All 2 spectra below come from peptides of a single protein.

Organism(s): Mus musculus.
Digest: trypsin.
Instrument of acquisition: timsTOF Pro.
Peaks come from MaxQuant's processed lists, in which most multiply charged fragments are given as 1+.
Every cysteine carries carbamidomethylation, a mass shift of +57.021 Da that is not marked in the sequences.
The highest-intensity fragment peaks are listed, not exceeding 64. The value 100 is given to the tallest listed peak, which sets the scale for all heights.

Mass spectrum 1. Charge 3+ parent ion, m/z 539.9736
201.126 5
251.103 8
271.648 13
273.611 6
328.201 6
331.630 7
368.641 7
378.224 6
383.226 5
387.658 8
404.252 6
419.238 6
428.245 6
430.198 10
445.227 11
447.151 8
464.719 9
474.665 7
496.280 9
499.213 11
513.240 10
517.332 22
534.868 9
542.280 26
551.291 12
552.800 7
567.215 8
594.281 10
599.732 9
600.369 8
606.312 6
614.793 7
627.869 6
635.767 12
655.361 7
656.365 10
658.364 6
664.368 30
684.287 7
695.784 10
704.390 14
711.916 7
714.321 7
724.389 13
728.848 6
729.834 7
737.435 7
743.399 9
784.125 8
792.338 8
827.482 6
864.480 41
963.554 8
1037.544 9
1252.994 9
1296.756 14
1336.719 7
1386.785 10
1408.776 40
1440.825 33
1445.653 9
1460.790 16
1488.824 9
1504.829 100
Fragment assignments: 271.648: b5++, 404.252: y4, 419.238: b8-H2O++, 428.245: b8++, 445.227: int GHHL, 517.332: y5, 542.280: b5, 551.291: b10++, 600.369: y6-CH4SO, 655.361: b6, 664.368: y6, 704.390: y13++, 864.480: y8, 963.554: y9, 1440.825: y14-CH4SO, 1504.829: y14
Peptide matches: {"LPGHHLVTVM[Oxidation]LSGIK": 0.99}

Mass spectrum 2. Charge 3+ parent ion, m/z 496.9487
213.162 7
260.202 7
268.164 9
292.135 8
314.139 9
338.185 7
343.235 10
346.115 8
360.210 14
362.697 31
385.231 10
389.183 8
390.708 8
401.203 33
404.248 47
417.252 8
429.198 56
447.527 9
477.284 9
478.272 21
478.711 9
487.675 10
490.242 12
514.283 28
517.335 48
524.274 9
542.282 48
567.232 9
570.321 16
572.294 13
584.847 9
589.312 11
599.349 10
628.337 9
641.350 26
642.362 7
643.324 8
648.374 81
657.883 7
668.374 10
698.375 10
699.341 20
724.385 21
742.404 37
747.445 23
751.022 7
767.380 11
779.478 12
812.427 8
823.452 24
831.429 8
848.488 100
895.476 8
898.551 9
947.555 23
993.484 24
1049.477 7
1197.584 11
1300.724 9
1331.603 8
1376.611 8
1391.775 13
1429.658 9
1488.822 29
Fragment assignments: 292.135: b3, 362.697: b7-H2O++, 389.183: int MLSG, 401.203: a4, 404.248: y4, 429.198: b4, 514.283: a5, 517.335: y5, 524.274: b5-H2O, 542.282: b5, 599.349: y11++, 641.350: b6, 648.374: y6, 724.385: b7-H2O, 742.404: b7, 747.445: y7, 823.452: b8-H2O, 848.488: y8, 947.555: y9, 1391.775: y13, 1488.822: precursor
Peptide matches: {"PGHHLVTVMLSGIK": 0.99}

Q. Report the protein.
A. Staphylococcal nuclease domain-containing protein 1 (Snd1, Q78PY7).

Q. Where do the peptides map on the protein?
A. LPGHHLVTVMLSGIK (213-227), PGHHLVTVMLSGIK (214-227).

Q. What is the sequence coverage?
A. Of 910 residues, they cover 15 (2%).